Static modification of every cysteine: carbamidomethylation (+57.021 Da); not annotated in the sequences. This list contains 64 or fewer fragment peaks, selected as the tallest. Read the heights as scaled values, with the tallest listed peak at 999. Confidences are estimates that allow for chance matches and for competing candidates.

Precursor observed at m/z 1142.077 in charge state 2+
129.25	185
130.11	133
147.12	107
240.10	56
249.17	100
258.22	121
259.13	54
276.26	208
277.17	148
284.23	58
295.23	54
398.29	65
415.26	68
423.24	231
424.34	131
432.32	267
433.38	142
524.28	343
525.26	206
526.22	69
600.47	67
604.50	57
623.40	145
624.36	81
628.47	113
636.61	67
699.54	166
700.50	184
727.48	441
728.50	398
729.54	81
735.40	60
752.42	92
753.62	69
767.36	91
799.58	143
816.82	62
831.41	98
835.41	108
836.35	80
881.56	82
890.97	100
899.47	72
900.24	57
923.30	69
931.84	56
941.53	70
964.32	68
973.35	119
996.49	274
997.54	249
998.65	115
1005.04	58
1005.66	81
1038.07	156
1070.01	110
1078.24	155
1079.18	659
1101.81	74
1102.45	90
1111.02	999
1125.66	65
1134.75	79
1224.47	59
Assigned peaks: 147.12 is y1, 423.24 is y3, 524.28 is y4, 623.40 is y5, 752.42 is y6, 899.47 is y7, 432.32 is b3, 628.47 is b5, 727.48 is b6, 881.56 is b8, 735.40 is y6-NH3, 415.26 is b3-NH3, 600.47 is a5, 699.54 is a6, 258.22 is b2-H2O or y2-H2O, 276.26 is y2 or b2
Call: FKRPVVPGDQM[+15.9949]IM[+15.9949]EVTFEK [0.99]
Formula: C102H163N25O30S2; Theoretical neutral mass: 2282.1439 Da; Matched intensity: 28%

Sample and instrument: The biological source of the sample is Salmonella phage SPN3US. Recorded for this sample: material: cells; medium: M9CA medium with glucose. The protease here was trypsin. Spectra were acquired on Orbitrap Fusion Lumos. Low-resolution MS/MS; allow 0.5 m/z on fragment masses.